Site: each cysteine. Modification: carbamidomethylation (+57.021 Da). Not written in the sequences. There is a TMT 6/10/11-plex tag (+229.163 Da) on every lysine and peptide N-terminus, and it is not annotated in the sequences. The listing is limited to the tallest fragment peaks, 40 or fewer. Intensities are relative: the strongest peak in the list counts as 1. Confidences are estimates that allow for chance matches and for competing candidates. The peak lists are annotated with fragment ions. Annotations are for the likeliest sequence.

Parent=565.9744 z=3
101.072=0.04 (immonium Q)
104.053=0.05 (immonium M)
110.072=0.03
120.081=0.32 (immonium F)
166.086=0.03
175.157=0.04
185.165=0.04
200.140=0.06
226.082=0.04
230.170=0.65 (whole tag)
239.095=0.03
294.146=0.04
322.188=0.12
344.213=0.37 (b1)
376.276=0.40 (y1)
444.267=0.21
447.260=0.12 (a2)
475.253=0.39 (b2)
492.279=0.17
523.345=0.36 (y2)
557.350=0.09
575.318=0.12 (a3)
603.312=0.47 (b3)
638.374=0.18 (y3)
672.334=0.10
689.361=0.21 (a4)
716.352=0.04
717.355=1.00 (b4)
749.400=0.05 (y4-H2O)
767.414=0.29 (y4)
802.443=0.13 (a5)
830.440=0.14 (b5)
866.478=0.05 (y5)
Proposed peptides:
1. NMQNLVEDFK, probability 0.99
Mods: only the fixed ones
Elemental formula: C69[13C]8H124N16[15N]2O22S
Theoretical neutral mass: 1694.9067 Da
Error: -3.2 ppm
Protein match: Keratin 5 (krt5, F1QV31)
Location: 233-242

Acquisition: Sample organism: Danio rerio. The sample: material: testis; time: 21 days exposure. The digesting enzyme was trypsin. Instrument: Q Exactive.